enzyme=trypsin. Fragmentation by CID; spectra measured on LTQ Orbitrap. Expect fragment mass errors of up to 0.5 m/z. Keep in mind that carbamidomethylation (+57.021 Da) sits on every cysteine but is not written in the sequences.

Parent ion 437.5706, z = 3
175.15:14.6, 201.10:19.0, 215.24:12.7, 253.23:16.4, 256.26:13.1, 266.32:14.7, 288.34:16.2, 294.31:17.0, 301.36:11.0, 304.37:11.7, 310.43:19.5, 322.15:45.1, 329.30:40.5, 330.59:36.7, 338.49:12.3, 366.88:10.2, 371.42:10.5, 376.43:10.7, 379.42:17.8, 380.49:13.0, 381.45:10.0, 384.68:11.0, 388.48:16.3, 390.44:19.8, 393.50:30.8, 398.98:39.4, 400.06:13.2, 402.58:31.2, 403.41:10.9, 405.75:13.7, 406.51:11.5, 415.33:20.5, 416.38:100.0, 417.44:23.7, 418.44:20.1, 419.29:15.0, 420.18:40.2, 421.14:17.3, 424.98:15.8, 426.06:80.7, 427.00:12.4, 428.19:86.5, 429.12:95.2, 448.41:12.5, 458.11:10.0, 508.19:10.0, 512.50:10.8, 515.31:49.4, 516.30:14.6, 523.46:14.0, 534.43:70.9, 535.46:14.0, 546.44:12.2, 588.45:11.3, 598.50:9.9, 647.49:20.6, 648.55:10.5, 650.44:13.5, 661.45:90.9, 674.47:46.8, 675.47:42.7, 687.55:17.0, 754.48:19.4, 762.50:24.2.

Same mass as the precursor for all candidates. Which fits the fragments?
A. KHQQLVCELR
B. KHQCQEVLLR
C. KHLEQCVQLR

Final answer: C, KHLEQCVQLR.

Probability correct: 0.99
Explained peaks: 175.15 -> y1, 266.32 -> b2, 288.34 -> y2, 338.49 -> y5^2+, 379.42 -> b3, 398.98 -> b6^2+, 402.58 -> y6^2+, 416.38 -> y3, 417.44 -> y3 13C, 448.41 -> b7^2+, 512.50 -> b8^2+, 515.31 -> y4, 516.30 -> y4 13C, 523.46 -> y8^2+